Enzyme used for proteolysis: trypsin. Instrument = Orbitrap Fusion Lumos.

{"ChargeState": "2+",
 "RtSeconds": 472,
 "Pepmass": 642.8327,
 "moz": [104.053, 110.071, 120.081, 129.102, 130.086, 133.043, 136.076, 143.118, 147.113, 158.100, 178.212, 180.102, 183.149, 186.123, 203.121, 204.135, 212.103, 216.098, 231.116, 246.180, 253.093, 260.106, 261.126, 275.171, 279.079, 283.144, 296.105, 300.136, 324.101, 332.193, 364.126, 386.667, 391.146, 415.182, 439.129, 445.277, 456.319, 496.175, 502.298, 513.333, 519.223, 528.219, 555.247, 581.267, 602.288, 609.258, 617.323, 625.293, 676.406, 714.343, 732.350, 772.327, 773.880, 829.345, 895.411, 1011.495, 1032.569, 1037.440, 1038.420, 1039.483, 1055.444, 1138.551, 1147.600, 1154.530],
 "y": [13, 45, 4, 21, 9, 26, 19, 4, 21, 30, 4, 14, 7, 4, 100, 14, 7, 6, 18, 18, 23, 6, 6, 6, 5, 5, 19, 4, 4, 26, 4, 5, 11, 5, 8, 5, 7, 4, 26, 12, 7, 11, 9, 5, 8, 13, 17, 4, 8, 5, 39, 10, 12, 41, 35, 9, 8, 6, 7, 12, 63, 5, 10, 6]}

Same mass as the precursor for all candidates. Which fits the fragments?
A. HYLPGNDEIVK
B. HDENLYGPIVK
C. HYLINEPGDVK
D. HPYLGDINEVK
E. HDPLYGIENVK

The peptide is HDENLYGPIVK (B).

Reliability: very high
Assignments: 110.07 (immonium H); 129.10 (y1-H2O); 130.09 (y1-NH3); 136.08 (immonium Y); 147.11 (y1); 246.18 (y2); 253.09 (b2); 364.13 (b3-H2O); 386.67 (b6 2+); 415.18 (b7 2+); 456.32 (y4); 496.18 (b4); 513.33 (y5); 581.27 (a5); 609.26 (b5); 676.41 (y6); 772.33 (b6); 829.35 (b7); 1011.50 (a9); 1032.57 (y9); 1039.48 (b9); 1138.55 (b10); 1147.60 (y10)
Likely also present: MVC[+57.0215]YDDGLGAGK/2 at m/z 643.28, with 204.14 (y2); 231.12 (b2); 275.17 (y3); 332.19 (y4); 391.15 (b3); 445.28 (y5); 502.30 (y6); 617.32 (y7); 732.35 (y8); 895.41 (y9); 1055.44 (y10)